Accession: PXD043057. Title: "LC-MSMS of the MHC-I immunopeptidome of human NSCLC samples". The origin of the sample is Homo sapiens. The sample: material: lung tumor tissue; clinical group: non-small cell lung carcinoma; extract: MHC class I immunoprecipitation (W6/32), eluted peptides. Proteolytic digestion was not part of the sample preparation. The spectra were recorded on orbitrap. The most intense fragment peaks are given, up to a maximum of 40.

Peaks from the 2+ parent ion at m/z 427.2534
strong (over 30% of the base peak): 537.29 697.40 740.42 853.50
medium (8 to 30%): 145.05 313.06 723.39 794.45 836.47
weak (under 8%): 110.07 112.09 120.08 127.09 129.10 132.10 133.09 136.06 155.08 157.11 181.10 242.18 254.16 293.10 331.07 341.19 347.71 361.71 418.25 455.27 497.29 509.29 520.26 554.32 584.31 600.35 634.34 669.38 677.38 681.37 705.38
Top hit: RPSRGPAL - 98%
Modified residues: none | Error: -0.9 ppm | Matched intensity: 49% | Bond coverage: 5 of 7 | Species: Homo sapiens | Precursor neutral mass: 852.492 Da | Order not fixed by the main ion series: S3-R4, P6-A7
Matched peaks: y1 132.10 | y6 600.35 | y7 697.40 | b2 254.16 | b4 497.29 | b5 554.32 | b7²⁺ 361.71 | b5-NH3 537.29 | b6-NH3 634.34 | b7-NH3 705.38 | precursor-H2O²⁺ 418.25 | precursor 853.50 | immonium R-NH3 112.09